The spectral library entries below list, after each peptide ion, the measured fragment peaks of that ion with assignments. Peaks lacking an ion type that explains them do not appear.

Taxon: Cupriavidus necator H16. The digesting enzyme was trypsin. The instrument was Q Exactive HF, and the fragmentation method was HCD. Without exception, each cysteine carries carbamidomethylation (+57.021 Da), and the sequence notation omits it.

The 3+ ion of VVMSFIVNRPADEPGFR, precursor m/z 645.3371
171.15(5728) a2;
175.12(669) y1;
191.08(179) internal-MS-CO;
199.14(3438) b2;
203.12(354) internal-VM-CO;
219.08(355) internal-MS;
231.12(203) internal-VM;
235.11(253) internal-SF;
318.15(327) internal-VMS;
330.18(169) b3;
348.14(447) internal-MSF-H2O;
366.15(264) internal-MSF;
459.24(200) y4-NH3;
476.26(2352) y4;
579.79(575) y10++;
587.29(238) y5-H2O;
605.30(2642) y5;
629.32(1981) y11++;
685.86(2069) y12++;
759.40(2389) y13++;
794.41(272) y14-NH3++;
802.91(4788) y14++;
859.43(546) y15-H2O++;
868.43(10000) y15++;
888.42(799) y8;
917.97(967) y16++;
1141.54(266) y10-NH3;
1240.61(209) y11-NH3
Confidence in the match: 99%